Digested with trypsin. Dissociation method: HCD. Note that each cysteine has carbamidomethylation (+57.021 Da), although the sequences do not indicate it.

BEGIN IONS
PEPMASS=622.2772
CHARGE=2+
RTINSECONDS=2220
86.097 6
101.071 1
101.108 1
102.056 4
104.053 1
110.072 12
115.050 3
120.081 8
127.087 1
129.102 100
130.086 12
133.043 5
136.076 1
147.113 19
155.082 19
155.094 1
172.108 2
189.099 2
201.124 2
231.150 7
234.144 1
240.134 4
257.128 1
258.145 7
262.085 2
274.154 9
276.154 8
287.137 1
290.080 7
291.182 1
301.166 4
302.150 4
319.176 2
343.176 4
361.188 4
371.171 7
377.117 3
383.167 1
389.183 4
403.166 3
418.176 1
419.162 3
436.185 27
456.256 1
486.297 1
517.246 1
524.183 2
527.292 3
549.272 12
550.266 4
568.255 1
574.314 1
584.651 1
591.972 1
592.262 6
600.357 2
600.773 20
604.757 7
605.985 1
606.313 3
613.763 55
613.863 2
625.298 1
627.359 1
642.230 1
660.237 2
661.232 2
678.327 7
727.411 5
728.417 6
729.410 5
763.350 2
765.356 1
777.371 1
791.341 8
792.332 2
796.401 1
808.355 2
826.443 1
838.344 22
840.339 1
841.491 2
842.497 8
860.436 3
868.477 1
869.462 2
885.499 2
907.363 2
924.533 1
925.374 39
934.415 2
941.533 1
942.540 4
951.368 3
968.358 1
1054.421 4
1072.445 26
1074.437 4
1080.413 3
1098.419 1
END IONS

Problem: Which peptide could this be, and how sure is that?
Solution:
  (+43.01)-KFSCEICEK (confidence 99%)

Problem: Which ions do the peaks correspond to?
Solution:
86.097	imm(L/I)
101.108	imm(K)
102.056	imm(E)
120.081	imm(F)
129.102	y1-H2O
130.086	y1-NH3
133.043	imm(C(cam))
147.113	y1
172.108	b1
258.145	y2-H2O
262.085	internal CE-CO
276.154	y2
290.080	internal CE
291.182	a2
301.166	b2-H2O
302.150	b2-NH3
319.176	b2
389.183	b3-NH3
403.166	internal CEI
418.176	y3-H2O
419.162	y3-NH3
436.185	y3
524.183	internal FSCE
549.272	y4
613.763	precursor-NH3^2
791.341	b6-NH3
838.344	y6
907.363	y7-H2O
925.374	y7
951.368	b7-NH3
1072.445	y8
1080.413	b8-NH3

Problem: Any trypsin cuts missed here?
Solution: It contains 1, located after K1.

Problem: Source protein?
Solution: Zinc finger protein 652 (ZNF652, Q9Y2D9), residues 328 to 336 (shared; other genes: 1).

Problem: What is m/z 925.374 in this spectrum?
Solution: Peak m/z 925.374 -> y7: the last 7 residues (SCEICEK), charge 1+.